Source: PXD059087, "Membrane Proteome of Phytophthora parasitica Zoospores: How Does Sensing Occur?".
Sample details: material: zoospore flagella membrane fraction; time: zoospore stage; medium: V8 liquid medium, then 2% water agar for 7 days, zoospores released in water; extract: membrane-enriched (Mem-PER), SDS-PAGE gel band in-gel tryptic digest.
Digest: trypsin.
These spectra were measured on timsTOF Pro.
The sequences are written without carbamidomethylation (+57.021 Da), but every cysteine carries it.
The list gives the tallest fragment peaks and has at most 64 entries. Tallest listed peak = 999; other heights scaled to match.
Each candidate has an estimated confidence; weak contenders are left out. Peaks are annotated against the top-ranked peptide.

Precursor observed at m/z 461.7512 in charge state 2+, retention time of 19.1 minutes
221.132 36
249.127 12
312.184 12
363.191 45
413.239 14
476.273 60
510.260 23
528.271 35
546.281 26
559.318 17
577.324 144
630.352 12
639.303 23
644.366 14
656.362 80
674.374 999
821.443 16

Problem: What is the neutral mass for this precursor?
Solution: Using (m/z − 1.00728) × 2, the mass is 921.488 Da.

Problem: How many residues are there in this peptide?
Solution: Residues: 8.

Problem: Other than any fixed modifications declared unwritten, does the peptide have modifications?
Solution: No modifications to list.

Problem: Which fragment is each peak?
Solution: 363.191 y3; 476.273 y4; 577.324 y5; 674.374 y6; 821.443 y7; 249.127 b2; 559.318 y5-H2O; 656.362 y6-H2O; 221.132 a2; 413.239 int PTLT; 528.271 int PTLTD

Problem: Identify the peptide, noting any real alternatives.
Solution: TFPTLTDK
Confidence: 99%

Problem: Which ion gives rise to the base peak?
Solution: The m/z 674.374 peak is y6, meaning the last 6 residues (PTLTDK), charge 1+.